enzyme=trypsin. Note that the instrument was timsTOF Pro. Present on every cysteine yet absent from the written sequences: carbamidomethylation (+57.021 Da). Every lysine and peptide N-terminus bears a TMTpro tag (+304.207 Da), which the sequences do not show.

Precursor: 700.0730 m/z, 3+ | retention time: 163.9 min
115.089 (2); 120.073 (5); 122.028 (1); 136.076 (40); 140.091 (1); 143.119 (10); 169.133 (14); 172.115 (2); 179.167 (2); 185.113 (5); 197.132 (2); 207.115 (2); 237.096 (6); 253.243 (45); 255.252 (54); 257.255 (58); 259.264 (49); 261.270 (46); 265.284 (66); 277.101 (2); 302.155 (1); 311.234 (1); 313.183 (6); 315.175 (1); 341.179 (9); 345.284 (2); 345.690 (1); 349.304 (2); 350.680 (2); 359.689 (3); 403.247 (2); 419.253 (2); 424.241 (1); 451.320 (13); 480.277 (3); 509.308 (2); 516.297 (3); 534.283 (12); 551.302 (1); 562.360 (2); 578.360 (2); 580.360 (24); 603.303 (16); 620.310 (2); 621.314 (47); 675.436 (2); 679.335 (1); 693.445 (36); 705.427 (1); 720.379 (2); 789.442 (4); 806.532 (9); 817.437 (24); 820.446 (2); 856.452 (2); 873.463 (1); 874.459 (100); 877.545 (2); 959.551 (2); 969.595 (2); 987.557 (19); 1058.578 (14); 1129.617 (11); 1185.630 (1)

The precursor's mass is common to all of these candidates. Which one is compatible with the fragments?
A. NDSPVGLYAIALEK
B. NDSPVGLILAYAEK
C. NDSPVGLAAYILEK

C fits best. The counts of b and y ions that match are 9 for A, 8 for B and 12 for C.

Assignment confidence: confident
What each peak is: b6 = 874.459, b3 = 621.314, Y immonium = 136.076, y3 = 693.445, b5 = 817.437, y2 = 580.360, b3-H2O = 603.303, b8 = 1058.578, y1 = 451.320, b2 = 534.283, b9 = 1129.617, internal SPVG = 341.179, y4 = 806.532, a5 = 789.442, y5 = 969.595, y3-H2O = 675.436, internal PVGLAA = 509.308, b1 = 419.253, b6-H2O = 856.452